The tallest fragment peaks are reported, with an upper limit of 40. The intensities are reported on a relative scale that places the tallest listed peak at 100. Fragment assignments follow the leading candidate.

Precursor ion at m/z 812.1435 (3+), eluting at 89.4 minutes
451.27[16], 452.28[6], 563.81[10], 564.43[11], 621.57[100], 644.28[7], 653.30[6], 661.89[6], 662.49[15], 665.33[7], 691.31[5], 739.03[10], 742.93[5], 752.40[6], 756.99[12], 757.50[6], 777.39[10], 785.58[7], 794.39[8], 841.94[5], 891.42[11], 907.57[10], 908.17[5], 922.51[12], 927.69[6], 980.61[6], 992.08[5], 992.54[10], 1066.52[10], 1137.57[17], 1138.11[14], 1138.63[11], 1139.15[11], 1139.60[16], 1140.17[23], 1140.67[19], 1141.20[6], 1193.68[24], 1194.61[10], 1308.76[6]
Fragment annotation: {"451.27": "y1", "563.81": "b4++", "564.43": "y2", "621.57": "y3 or b5++", "661.89": "y12+++", "691.31": "b7-H2O++", "756.99": "b8++", "907.57": "b10++", "922.51": "y5", "992.08": "y12++", "1193.68": "y8", "1194.61": "y8 13C", "1308.76": "y9"}
Peptide call: [TMTpro]-FELK[TMTpro]N[Deamidated]GTLDWGLK[TMTpro], 95%
Modifications: a TMTpro tag on the N-terminus, a TMTpro tag on K4, deamidation on N5 and a TMTpro tag on K13
Monoisotopic mass: 2433.4089 Da
Precursor mass error: -0.1 ppm
Matched intensity: 46%
Backbone bonds with an ion: 7 of 12
Precursor neutral mass: 2433.409 Da

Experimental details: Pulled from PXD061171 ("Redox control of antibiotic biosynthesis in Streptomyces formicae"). Material from Streptomyces formicae was analysed. Conditions of this sample: material: whole-cell biomass; medium: SFM agar; time: 5 days growth. Digestion was done with trypsin. Instrument: Orbitrap Eclipse (fragmentation by CID). Low-resolution MS/MS; allow 0.5 m/z on fragment masses.